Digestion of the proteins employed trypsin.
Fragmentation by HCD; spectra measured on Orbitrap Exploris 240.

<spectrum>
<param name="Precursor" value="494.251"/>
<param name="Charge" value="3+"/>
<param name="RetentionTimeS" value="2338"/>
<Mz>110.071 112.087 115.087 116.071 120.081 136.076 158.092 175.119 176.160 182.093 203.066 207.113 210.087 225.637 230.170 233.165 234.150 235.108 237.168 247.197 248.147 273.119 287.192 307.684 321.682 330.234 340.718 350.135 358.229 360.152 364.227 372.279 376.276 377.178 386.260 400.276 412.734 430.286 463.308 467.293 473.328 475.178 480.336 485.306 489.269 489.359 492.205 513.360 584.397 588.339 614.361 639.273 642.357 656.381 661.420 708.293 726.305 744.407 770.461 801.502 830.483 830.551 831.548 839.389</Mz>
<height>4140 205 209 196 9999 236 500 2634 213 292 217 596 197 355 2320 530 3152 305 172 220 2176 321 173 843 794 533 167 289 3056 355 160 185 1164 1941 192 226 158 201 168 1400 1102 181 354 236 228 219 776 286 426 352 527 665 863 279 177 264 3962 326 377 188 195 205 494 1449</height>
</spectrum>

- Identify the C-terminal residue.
  Arginine, R.

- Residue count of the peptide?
  A total of 10 residues.

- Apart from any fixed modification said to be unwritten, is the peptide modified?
  Yes. Reportable: a TMT 6/10/11-plex tag on the N-terminus.

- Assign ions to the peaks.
  y1 at 175.119, y3 at 377.178, y4 at 492.205, y5 at 639.273, y6 at 726.305, y7 at 839.389, b1 at 358.229, b2++ at 248.147, b3 at 642.357, b3++ at 321.682, y1-NH3 at 158.092, y2-NH3 at 273.119, y3-NH3 at 360.152, y4-NH3 at 475.178, y6-H2O at 708.293, b5-H2O++ at 412.734, a1 at 330.234, a2 at 467.293, a3 at 614.361, int. DS at 203.066, int. SF-CO at 207.113, int. SF at 235.108, int. SFD at 350.135, Imm-H at 110.071, Imm-R-NH3 at 112.087, Imm-F at 120.081, cleaved tag at 230.170

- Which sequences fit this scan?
  (tmt)-QHFISFDSDR
Posterior probability: 99%

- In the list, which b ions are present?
  b1, b2 and b3.

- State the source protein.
  Sorcin (Sri, Q6P069), residues 107 to 116.